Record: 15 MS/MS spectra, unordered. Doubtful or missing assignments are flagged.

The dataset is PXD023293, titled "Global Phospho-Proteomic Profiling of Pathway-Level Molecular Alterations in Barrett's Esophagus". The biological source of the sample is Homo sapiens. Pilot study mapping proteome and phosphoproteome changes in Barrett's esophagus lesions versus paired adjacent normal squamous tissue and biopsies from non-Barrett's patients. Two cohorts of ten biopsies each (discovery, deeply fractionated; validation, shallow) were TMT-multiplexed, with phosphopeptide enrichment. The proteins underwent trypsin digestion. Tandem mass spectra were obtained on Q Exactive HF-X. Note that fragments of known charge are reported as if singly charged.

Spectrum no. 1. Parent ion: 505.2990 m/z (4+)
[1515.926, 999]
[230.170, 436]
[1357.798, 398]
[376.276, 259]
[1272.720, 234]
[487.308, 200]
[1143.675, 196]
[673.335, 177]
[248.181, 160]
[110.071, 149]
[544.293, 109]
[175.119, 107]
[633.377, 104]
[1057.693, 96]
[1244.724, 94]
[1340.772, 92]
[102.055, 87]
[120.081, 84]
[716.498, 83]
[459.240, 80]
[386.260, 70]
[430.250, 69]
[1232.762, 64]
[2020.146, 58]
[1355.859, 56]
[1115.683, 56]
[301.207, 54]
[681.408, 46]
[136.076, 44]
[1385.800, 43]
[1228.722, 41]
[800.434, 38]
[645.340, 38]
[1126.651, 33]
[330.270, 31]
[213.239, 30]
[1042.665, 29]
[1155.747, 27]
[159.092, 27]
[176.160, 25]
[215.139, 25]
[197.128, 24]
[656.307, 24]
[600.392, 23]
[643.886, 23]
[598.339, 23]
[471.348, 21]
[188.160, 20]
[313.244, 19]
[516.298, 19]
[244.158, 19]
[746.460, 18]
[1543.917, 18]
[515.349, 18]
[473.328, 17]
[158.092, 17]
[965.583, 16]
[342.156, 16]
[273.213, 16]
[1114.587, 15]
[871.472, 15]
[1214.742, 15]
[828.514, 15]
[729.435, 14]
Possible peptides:
1. [TMT6plex]-AENELK[TMT6plex]ELEQK[TMT6plex] (0.99)
Ions assigned: 230.17 [whole tag] | 376.28 [y1] | 1272.72 [b7] | 487.31 [y2-NH3] | 1143.68 [b6] | 673.34 [b4] | 544.29 [b3] | 633.38 [y3] | 1244.72 [a7] | 102.06 [imm(E)] | 430.25 [b2] | 1232.76 [y6] | 1115.68 [a6] | 301.21 [b1] | 1385.80 [b8] | 645.34 [a4] | 1126.65 [b6-NH3] | 656.31 [b4-NH3] | 600.39 [int. ELK[TMT6plex]] | 516.30 [a3] | 244.16 [y2-NH3²⁺] | 746.46 [y4] | 273.21 [a1] | 1214.74 [y6-H2O] | 729.44 [y4-NH3]

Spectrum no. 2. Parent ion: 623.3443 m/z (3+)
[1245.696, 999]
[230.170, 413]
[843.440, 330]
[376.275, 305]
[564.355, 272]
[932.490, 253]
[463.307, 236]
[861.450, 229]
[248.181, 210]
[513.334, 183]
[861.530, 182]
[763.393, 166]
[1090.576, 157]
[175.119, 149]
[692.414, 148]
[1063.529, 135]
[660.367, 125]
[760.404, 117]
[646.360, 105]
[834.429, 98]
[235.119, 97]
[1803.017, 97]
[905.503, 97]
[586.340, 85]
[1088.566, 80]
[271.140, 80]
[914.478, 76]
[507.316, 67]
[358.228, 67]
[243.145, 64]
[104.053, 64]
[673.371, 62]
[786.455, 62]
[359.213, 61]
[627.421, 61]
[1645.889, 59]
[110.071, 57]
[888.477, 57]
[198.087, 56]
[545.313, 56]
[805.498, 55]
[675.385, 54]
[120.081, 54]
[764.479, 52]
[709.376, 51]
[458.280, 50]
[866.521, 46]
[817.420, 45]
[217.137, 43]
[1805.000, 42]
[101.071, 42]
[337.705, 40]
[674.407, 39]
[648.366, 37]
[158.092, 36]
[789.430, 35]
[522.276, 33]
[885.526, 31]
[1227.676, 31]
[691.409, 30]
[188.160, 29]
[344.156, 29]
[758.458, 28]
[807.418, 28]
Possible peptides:
1. [TMT6plex]-EVSTNTAMIQTSK[TMT6plex] (0.99)
Ions assigned: 230.17 [whole tag] | 843.44 [b6-H2O] | 376.28 [y1] | 564.36 [y3] | 932.49 [b7] | 463.31 [y2] | 861.45 [b6] | 692.41 [y4] | 1063.53 [b8] | 760.40 [b5] | 646.36 [b4] | 914.48 [b7-H2O] | 104.05 [imm(M)] | 359.21 [b1] | 545.31 [b3] | 805.50 [y5] | 675.39 [y4-NH3] | 458.28 [b2] | 101.07 [imm(Q)] | 337.71 [y4-H2O²⁺] | 674.41 [y4-H2O]

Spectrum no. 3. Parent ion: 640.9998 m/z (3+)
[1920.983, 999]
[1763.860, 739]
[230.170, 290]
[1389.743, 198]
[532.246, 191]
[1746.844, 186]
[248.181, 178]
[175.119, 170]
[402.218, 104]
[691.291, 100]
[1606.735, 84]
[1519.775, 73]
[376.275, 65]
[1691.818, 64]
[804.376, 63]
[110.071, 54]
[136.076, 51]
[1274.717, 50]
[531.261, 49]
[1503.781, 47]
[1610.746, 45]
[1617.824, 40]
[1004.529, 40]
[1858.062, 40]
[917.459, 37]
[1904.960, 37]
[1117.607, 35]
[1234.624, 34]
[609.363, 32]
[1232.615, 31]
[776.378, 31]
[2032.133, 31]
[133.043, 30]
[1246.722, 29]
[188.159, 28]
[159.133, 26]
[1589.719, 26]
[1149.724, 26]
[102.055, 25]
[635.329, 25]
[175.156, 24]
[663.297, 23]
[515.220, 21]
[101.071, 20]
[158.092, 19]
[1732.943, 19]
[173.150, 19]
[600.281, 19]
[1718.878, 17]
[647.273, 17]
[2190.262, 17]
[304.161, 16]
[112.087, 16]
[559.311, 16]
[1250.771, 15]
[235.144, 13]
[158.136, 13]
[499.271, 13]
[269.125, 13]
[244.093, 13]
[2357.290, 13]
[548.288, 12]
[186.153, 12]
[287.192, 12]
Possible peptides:
1. [TMT6plex]-GDEC[Carbamidomethyl]ILK[TMT6plex]DNNER (0.99)
Ions assigned: 1920.98 [prec] | 230.17 [whole tag] | 1389.74 [b8] | 532.25 [y4] | 175.12 [y1] | 402.22 [b2] | 691.29 [b4] | 1519.78 [y10] | 804.38 [b5] | 1274.72 [b7] | 531.26 [b3] | 1503.78 [b9] | 1617.82 [b10] | 1004.53 [y6] | 917.46 [b6] | 1117.61 [y7] | 776.38 [a5] | 133.04 [imm(C(cam))] | 1246.72 [a7] | 102.06 [imm(E)] | 635.33 [prec-NH3³⁺] | 663.30 [a4] | 515.22 [y4-NH3] | 158.09 [y1-NH3] | 647.27 [y5] | 304.16 [y2] | 112.09 [imm(R-NH3)] | 559.31 [y7²⁺] | 287.19 [b1]

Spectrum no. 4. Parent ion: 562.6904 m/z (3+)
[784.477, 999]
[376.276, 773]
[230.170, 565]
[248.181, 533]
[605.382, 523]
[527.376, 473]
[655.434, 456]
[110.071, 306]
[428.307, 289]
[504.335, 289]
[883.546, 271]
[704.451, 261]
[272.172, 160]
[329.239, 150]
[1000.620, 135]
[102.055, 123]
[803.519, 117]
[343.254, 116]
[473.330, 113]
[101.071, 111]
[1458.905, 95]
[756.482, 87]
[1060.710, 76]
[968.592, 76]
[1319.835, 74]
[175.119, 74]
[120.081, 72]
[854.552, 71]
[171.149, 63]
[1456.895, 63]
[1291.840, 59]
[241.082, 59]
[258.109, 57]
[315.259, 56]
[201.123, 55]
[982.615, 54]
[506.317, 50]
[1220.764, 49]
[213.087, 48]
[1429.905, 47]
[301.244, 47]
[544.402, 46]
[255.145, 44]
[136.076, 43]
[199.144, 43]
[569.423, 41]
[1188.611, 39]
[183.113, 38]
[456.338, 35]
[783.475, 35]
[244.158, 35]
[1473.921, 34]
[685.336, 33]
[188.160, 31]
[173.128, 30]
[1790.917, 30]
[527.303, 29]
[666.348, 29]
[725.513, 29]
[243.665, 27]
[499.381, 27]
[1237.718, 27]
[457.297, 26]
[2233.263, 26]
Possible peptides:
1. [TMT6plex]-VVVQEVVVTQK[TMT6plex] (0.99)
Ions assigned: 784.48 [b5] | 376.28 [y1] | 230.17 [whole tag] | 605.38 [y3] | 527.38 [b3] | 655.43 [b4] | 428.31 [b2] | 504.34 [y2] | 883.55 [b6] | 704.45 [y4] | 329.24 [b1] | 102.06 [imm(E)] | 803.52 [y5] | 101.07 [imm(Q)] | 756.48 [a5] | 171.15 [int. VV-CO] | 258.11 [int. QE] | 201.12 [int. VT] | 982.62 [b7] | 301.24 [a1] | 199.14 [int. VV] | 183.11 [int. VT-H2O] | 244.16 [y2-NH3²⁺] | 173.13 [int. VT-CO] | 499.38 [a3]

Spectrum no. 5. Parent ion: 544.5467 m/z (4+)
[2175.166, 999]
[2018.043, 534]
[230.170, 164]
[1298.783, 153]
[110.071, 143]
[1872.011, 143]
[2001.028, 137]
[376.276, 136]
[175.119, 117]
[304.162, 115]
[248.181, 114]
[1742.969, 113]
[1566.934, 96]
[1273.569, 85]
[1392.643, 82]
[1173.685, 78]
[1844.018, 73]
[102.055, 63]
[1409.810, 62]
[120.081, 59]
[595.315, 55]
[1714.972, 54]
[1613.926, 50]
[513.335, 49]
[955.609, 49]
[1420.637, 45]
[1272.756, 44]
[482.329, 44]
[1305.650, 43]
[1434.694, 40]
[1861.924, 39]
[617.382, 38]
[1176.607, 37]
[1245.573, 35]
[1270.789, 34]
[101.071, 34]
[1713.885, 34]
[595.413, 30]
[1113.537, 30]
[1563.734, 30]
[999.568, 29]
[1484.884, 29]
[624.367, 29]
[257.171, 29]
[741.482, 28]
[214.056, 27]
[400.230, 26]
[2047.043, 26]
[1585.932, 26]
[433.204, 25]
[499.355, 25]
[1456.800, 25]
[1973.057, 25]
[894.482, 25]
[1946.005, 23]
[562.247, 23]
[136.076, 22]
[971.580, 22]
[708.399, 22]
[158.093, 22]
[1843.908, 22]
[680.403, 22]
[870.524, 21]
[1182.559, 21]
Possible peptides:
1. [TMT6plex]-LRLEEEQK[TMT6plex]EEEER (0.99)
Ions assigned: 2175.17 [prec] | 230.17 [whole tag] | 1872.01 [b11] | 175.12 [y1] | 304.16 [y2] | 1742.97 [b10] | 1844.02 [a11] | 102.06 [imm(E)] | 1714.97 [a10] | 1613.93 [b9] | 482.33 [b2-NH3] | 1305.65 [y8] | 1434.69 [y9] | 1176.61 [y7] | 101.07 [imm(Q)] | 595.41 [b3-NH3] | 1563.73 [y10] | 999.57 [b6] | 1484.88 [b8] | 741.48 [b4] | 1585.93 [a9] | 433.20 [y3] | 499.36 [b2] | 562.25 [y4] | 158.09 [y1-NH3] | 870.52 [b5]

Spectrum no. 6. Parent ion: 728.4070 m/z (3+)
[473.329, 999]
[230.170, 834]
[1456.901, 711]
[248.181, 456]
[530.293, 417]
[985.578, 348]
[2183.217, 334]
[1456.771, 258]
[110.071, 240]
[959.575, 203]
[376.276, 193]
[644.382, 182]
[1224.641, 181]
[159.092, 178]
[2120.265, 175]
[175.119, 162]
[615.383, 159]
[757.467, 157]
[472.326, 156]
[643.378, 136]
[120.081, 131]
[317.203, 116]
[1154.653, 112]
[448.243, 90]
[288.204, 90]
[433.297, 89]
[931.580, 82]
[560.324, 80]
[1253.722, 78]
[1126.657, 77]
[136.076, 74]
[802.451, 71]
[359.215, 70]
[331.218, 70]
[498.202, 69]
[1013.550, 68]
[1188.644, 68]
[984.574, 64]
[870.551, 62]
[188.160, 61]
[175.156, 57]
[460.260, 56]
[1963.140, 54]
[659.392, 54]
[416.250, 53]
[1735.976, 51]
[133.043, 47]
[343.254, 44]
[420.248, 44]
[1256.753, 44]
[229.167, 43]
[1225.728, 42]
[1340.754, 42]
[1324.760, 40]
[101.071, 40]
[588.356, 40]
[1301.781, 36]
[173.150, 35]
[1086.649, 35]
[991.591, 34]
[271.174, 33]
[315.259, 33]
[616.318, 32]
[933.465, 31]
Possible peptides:
1. [TMT6plex]-SMPGK[TMT6plex]PPGMDPIASALR (0.90)
Ions assigned: 230.17 [whole tag] | 2183.22 [prec] | 1456.77 [b10] | 959.58 [b5] | 1224.64 [y12] | 175.12 [y1] | 317.20 [b1] | 448.24 [b2] | 288.20 [y2] | 931.58 [a5] | 1735.98 [y15] | 420.25 [a2] | 271.17 [y2-NH3]

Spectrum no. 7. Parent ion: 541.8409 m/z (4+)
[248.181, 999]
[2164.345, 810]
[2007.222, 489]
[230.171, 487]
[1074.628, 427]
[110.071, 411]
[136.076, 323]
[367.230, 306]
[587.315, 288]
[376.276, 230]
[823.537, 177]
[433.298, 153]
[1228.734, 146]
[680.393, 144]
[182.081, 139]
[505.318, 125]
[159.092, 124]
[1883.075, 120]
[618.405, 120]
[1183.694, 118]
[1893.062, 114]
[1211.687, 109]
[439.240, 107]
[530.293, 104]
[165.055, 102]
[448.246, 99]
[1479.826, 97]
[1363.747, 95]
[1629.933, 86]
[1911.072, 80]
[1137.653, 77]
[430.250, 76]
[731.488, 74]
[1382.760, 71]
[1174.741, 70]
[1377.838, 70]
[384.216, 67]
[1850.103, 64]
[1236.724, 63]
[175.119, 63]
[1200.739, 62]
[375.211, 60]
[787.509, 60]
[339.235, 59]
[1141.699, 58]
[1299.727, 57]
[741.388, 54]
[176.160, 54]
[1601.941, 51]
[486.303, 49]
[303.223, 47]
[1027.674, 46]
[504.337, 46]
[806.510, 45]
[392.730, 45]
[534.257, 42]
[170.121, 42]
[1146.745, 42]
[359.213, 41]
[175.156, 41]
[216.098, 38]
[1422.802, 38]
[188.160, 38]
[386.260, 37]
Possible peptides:
1. [TMT6plex]-EAK[TMT6plex]PSIGSLPPK[TMT6plex]PR (0.90)
Ions assigned: 2164.35 [prec] | 230.17 [whole tag] | 823.54 [y5] | 1228.73 [b8] | 430.25 [b2] | 1377.84 [y11] | 175.12 [y1] | 1200.74 [a8] | 787.51 [b3] | 1141.70 [b7] | 486.30 [b5²⁺] | 806.51 [y5-NH3] | 359.21 [b1]

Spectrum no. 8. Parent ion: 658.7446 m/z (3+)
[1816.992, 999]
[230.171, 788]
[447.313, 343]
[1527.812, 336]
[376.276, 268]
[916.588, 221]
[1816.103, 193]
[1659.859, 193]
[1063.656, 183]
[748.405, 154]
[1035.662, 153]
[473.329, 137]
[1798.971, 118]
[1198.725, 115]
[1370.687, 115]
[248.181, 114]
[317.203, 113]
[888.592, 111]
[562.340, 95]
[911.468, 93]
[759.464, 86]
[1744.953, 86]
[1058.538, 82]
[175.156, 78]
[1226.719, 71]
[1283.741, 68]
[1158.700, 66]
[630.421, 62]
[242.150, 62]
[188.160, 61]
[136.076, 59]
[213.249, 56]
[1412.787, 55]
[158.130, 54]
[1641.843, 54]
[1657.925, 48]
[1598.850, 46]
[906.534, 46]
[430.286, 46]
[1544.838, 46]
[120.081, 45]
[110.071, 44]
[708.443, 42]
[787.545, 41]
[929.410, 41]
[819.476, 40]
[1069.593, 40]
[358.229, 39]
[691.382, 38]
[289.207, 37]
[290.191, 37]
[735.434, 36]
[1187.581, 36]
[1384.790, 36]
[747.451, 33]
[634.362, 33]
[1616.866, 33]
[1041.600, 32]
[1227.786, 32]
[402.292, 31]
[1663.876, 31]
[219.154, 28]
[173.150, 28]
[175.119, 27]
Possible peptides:
1. [TMT6plex]-QTLNAIK[TMT6plex]LEEK[TMT6plex] (0.90)
Ions assigned: 230.17 [whole tag] | 376.28 [y1] | 358.23 [b1] | 747.45 [y4] | 634.36 [y3] | 1227.79 [b7]

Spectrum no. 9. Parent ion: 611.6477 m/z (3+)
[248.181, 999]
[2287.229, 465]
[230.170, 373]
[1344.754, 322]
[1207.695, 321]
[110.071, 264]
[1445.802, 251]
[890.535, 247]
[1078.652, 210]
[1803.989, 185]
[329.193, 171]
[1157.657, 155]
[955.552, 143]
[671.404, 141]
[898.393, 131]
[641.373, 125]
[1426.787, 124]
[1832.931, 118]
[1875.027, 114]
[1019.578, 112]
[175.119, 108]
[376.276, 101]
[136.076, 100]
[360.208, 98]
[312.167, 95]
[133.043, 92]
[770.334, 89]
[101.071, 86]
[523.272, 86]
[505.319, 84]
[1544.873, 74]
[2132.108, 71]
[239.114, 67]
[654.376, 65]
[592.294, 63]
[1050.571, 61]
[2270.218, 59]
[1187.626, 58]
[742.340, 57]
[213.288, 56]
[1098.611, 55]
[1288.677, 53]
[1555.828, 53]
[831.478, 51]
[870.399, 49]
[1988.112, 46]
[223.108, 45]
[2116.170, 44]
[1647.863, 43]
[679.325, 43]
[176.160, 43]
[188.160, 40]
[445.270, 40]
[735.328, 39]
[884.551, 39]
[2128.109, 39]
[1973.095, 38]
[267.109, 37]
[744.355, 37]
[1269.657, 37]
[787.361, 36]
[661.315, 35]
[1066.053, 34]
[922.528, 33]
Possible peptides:
1. [TMT6plex]-RLGDLQADSEESQR (0.60)
Ions assigned: 230.17 [whole tag] | 671.40 [b4] | 1832.93 [prec] | 175.12 [y1] | 101.07 [imm(Q)] | 654.38 [b4-NH3] | 1098.61 [b8] | 735.33 [y6]

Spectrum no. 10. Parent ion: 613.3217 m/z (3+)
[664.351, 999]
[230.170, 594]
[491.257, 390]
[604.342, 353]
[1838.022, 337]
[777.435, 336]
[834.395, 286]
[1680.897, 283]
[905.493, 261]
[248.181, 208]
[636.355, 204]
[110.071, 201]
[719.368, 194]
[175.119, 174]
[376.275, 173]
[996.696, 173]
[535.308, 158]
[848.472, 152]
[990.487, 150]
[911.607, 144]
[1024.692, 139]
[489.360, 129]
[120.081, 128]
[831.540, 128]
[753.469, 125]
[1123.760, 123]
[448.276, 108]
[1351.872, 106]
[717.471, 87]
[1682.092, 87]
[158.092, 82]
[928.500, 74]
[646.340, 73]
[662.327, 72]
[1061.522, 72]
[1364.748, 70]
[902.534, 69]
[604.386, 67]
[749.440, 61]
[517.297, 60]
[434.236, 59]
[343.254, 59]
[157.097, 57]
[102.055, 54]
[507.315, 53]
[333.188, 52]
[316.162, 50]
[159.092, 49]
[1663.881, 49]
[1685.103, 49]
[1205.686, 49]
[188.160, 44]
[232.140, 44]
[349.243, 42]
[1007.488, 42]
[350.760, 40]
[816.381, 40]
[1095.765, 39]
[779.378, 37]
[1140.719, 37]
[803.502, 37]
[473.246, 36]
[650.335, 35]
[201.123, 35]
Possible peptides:
1. [TMT6plex]-FASEIAGVDDLGTTGR (0.99)
Ions assigned: 664.35 [b4] | 230.17 [whole tag] | 491.26 [y5] | 604.34 [y6] | 777.44 [b5] | 834.40 [y8] | 905.49 [b7] | 636.36 [a4] | 719.37 [y7] | 175.12 [y1] | 535.31 [b3] | 848.47 [b6] | 990.49 [y10] | 120.08 [imm(F)] | 448.28 [b2] | 158.09 [y1-NH3] | 646.34 [b4-H2O] | 1061.52 [y11] | 749.44 [a5] | 517.30 [b3-H2O] | 434.24 [y4] | 157.10 [int. GV] | 102.06 [imm(E)] | 507.32 [a3] | 333.19 [y3] | 316.16 [y3-NH3] | 232.14 [y2] | 349.24 [a1] | 816.38 [y8-H2O] | 473.25 [y5-H2O]

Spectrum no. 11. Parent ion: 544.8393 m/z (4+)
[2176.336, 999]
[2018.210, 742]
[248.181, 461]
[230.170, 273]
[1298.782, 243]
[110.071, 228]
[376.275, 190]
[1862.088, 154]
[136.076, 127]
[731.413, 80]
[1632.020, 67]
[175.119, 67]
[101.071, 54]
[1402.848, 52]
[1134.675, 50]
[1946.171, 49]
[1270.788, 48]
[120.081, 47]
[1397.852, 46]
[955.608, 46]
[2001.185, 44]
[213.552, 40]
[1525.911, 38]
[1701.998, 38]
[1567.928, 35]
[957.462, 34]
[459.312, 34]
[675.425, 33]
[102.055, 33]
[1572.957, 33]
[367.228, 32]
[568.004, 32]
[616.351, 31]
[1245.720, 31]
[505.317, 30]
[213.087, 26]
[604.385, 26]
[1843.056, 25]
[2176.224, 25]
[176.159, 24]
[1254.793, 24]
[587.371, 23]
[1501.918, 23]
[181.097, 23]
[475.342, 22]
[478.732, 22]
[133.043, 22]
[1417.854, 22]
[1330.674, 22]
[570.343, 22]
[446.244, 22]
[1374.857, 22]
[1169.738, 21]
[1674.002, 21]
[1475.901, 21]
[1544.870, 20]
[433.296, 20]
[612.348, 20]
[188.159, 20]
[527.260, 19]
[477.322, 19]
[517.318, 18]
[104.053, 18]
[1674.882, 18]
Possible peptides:
1. [TMT6plex]-EK[TMT6plex]AEK[TMT6plex]EVAEVK[TMT6plex] (0.90)
Ions assigned: 2176.34 [prec] | 230.17 [whole tag] | 376.28 [y1] | 1402.85 [b6] | 1702.00 [b9] | 675.43 [y4] | 102.06 [imm(E)] | 1572.96 [b8] | 568.00 [b9³⁺] | 604.39 [y3] | 1501.92 [b7] | 475.34 [y2] | 1374.86 [a6] | 1674.00 [a9]

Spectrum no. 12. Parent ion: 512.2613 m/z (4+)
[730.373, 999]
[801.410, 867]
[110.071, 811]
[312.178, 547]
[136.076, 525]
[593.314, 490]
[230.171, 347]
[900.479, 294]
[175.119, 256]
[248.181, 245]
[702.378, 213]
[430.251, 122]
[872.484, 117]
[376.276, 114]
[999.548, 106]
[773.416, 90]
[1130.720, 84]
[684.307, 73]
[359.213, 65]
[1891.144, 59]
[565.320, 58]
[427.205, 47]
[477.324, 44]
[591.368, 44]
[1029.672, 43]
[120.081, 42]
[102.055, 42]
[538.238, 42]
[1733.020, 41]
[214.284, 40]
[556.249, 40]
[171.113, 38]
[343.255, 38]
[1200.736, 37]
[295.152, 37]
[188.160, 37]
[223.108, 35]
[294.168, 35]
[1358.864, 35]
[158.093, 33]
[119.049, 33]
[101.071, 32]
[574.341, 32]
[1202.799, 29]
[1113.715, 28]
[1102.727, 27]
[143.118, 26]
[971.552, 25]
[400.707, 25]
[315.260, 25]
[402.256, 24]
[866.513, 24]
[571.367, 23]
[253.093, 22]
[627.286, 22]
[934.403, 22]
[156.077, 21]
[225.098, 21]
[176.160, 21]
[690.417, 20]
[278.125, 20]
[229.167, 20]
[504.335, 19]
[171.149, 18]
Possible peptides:
1. [TMT6plex]-EAYHAVVLSYGAEDHR (0.99)
Ions assigned: 730.37 [b4] | 801.41 [b5] | 110.07 [imm(H)] | 312.18 [y2] | 136.08 [imm(Y)] | 593.31 [b3] | 230.17 [whole tag] | 900.48 [b6] | 175.12 [y1] | 702.38 [a4] | 430.25 [b2] | 872.48 [a6] | 999.55 [b7] | 773.42 [a5] | 684.31 [y6] | 359.21 [b1] | 565.32 [a3] | 427.21 [y3] | 102.06 [imm(E)] | 538.24 [y4-H2O] | 556.25 [y4] | 171.11 [int. AV] | 295.15 [y2-NH3] | 294.17 [y2-H2O] | 158.09 [y1-NH3] | 143.12 [int. AV-CO] | 971.55 [a7] | 402.26 [a2] | 253.09 [int. DH] | 627.29 [y5] | 934.40 [y8] | 225.10 [int. DH-CO]

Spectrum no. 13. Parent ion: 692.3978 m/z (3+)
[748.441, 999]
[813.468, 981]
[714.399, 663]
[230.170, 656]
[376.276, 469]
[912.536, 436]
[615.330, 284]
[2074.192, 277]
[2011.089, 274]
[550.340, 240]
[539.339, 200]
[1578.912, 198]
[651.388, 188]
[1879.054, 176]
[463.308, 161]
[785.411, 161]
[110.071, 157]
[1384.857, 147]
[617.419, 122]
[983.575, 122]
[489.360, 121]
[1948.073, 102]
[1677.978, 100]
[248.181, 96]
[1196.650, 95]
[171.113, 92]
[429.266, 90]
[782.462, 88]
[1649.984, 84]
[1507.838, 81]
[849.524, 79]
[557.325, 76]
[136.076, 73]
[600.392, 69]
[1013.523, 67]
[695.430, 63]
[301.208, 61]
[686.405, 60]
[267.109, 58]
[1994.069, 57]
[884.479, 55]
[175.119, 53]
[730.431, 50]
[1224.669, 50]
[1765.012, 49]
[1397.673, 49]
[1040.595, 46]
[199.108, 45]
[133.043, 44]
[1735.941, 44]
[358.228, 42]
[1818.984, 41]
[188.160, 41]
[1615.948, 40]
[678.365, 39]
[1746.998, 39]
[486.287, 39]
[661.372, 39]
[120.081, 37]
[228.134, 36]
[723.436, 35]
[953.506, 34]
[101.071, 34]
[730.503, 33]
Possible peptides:
1. [TMT6plex]-QQEVVVAGSSLPTSSK[TMT6plex] (0.99)
Ions assigned: 748.44 [y5] | 813.47 [b5] | 714.40 [b4] | 230.17 [whole tag] | 376.28 [y1] | 912.54 [b6] | 615.33 [b3] | 550.34 [y3] | 651.39 [y4] | 463.31 [y2] | 983.58 [b7] | 1196.65 [b10-H2O] | 171.11 [int. VA] | 1507.84 [b13-H2O] | 686.41 [a4] | 730.43 [y5-H2O] | 1040.60 [b8] | 199.11 [int. PT] | 358.23 [b1] | 486.29 [b2] | 228.13 [int. VAG] | 101.07 [imm(Q)]

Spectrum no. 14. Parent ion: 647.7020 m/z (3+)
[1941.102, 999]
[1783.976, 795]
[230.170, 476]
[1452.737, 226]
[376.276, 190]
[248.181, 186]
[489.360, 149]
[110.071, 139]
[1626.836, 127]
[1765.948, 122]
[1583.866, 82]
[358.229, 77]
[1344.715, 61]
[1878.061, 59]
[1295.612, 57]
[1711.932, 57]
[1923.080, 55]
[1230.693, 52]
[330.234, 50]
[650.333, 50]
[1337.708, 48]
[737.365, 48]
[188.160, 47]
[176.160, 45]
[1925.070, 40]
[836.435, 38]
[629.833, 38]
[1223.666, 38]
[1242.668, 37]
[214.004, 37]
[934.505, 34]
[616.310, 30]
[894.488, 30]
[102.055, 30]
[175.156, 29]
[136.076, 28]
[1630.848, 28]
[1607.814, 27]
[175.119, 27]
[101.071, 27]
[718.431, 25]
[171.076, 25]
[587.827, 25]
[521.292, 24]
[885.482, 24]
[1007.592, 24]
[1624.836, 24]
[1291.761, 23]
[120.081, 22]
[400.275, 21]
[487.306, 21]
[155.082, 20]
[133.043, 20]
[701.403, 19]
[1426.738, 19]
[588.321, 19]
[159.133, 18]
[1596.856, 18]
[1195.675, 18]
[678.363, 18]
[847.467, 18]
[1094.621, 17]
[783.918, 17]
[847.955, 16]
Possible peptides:
1. [TMT6plex]-QYEK[TMT6plex]SENDLK[TMT6plex] (0.99)
Ions assigned: 230.17 [whole tag] | 1452.74 [b8] | 376.28 [y1] | 489.36 [y2] | 1583.87 [y9] | 358.23 [b1] | 330.23 [a1] | 650.33 [b3] | 1337.71 [b7] | 1223.67 [b6] | 934.51 [y6] | 102.06 [imm(E)] | 136.08 [imm(Y)] | 101.07 [imm(Q)] | 718.43 [y4] | 521.29 [b2] | 1007.59 [b4] | 1291.76 [y7] | 701.40 [y4-NH3] | 1195.68 [a6] | 847.47 [y5] | 1094.62 [b5] | 783.92 [y9-NH3²⁺]

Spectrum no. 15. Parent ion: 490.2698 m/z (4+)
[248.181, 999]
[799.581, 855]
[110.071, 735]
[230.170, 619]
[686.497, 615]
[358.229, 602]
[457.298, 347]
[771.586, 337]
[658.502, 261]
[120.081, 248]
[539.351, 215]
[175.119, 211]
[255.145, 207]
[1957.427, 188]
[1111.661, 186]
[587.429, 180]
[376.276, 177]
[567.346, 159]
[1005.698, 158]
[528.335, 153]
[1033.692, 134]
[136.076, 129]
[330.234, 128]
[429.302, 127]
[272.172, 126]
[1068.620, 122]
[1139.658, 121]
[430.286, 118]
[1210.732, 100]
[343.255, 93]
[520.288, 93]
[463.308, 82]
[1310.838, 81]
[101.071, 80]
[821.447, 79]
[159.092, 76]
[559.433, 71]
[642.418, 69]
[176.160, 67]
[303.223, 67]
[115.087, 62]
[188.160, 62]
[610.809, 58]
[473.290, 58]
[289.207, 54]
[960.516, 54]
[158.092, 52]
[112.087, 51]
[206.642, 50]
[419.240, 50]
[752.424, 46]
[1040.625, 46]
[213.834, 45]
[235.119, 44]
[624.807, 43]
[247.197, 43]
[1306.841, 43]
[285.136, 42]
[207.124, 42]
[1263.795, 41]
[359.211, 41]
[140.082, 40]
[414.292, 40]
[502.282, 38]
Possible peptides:
1. [TMT6plex]-QVAQNLDRFHTFPR (0.99)
Ions assigned: 110.07 [imm(H)] | 230.17 [whole tag] | 358.23 [b1] | 457.30 [b2] | 120.08 [imm(F)] | 175.12 [y1] | 255.15 [y2-NH3] | 528.34 [b3] | 330.23 [a1] | 429.30 [a2] | 272.17 [y2] | 520.29 [y4] | 101.07 [imm(Q)] | 960.52 [y7] | 158.09 [y1-NH3] | 112.09 [imm(R-NH3)] | 419.24 [y3] | 752.42 [b5-H2O] | 502.28 [y4-H2O]